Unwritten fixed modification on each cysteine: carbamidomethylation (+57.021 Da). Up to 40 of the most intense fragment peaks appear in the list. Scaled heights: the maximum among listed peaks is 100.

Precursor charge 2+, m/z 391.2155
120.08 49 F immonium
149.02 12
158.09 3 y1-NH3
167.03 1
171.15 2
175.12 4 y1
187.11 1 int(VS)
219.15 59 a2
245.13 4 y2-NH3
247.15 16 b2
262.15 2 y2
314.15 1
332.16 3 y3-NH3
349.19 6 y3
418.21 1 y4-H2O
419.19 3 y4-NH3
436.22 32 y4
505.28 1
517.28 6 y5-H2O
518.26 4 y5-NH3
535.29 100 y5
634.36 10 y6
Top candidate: FVVSSSR
How sure: firm
Mods: none
Elemental formula: C34H56N10O11
Calculated mass: 780.4130 Da
Cleavages seen: 6 of 6
Source protein: N-acetylglutamate synthase, mitochondrial (NAGS, Q8N159)
Species: Homo sapiens
Stretches of unproven order: none

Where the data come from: Taxon: Homo sapiens. Protease for the digest: trypsin. Fragmentation = HCD.